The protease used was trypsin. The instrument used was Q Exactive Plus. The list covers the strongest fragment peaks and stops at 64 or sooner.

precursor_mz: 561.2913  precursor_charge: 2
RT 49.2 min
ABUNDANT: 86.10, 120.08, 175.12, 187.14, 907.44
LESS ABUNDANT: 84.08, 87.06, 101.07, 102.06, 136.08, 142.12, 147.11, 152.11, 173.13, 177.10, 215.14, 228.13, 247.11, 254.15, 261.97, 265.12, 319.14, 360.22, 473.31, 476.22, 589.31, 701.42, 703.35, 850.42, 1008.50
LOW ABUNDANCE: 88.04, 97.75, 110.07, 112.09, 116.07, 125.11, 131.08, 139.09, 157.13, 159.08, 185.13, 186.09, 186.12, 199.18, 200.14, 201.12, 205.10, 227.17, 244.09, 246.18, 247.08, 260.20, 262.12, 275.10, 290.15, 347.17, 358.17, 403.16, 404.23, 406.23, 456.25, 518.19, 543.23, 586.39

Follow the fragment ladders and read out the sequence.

The precursor ion at m/z 561.2913 carries charge 2+, so its neutral mass is 1120.568 Da.

With water plus a proton (19.018) as the starting point, the y ladder from the C-terminus reads:
y1 175.12: +156.10 = R
y2 290.15: +115.03 = D
y3 476.22: +186.07 = W
y4 589.31: +113.09 = L/I
y5 703.35: +114.04 = N
y6 850.42: +147.07 = F
y7 907.44: +57.02 = G
y8 1008.50: +101.06 = T
From the last y ion to the whole peptide (MH+): 113.08 = L/I

The peptide assignment is LTGFNIWDR, for which the calculated mass is 1120.567 Da. The mass differences alone cannot distinguish L from I.

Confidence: almost certain
Assignments: 175.12 -> y1 | 290.15 -> y2 | 476.22 -> y3 | 589.31 -> y4 | 703.35 -> y5 | 850.42 -> y6 | 907.44 -> y7 | 1008.50 -> y8 | 215.14 -> b2 | 254.15 -> b3-18 | 187.14 -> a2 | 131.08 -> internal-TG-28 | 159.08 -> internal-TG | 177.10 -> internal-GF-28 | 200.14 -> internal-NI-28 | 205.10 -> internal-GF | 228.13 -> internal-NI | 262.12 -> internal-FN | 319.14 -> internal-GFN | 86.10 -> immonium L/I | 87.06 -> immonium N | 88.04 -> immonium D | 112.09 -> immonium R-17 | 120.08 -> immonium F